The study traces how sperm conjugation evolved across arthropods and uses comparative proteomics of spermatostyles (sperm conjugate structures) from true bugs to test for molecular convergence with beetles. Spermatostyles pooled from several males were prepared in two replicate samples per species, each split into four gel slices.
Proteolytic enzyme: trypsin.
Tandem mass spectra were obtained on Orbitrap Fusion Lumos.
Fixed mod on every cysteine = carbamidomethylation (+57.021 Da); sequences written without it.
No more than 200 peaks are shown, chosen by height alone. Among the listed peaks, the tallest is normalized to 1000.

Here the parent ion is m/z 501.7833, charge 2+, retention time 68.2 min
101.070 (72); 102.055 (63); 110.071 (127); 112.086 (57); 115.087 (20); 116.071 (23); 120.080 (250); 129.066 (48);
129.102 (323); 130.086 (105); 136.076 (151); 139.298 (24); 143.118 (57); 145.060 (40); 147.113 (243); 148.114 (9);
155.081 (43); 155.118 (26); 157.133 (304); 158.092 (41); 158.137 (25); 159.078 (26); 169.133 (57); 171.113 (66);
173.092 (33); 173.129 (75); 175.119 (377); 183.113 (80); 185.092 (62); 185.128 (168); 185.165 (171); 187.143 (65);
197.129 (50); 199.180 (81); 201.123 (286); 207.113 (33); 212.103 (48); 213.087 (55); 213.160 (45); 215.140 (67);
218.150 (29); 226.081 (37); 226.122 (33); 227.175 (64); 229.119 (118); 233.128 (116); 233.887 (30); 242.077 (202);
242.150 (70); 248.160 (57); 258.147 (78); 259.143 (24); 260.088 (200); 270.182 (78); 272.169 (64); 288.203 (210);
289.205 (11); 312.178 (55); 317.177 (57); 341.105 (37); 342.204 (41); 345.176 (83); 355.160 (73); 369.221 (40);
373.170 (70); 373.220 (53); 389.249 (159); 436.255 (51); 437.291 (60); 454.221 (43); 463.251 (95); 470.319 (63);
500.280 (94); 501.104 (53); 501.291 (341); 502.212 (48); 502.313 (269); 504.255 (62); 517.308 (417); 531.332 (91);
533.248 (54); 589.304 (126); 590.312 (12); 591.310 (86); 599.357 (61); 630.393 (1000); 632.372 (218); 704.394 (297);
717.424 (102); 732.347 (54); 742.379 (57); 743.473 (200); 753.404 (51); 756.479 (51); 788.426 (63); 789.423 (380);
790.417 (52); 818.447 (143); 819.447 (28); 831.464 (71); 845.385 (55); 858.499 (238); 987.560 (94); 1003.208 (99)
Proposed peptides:
1. GSDILQTLR - 0.99
Elemental formula: C42H75N13O15
Theoretical neutral mass: 1001.5506 Da
Precursor mass error: +1.5 ppm
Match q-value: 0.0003
Observed mass: 1001.552 Da
Order taken from the database: G1-S2
Fragment assignments: Imm-Q 101.070 | Imm-R-NH3 112.086 | b2 145.060 | y1-NH3 158.092 | y1 175.119 | b3-H2O 242.077 | b3 260.088 | y2 288.203 | y2 13C 289.205 | a4 345.176 | b4-H2O 355.160 | b4 373.170 | y3 389.249 | y4 517.308 | y5 630.393 | y6 743.473 | y7 858.499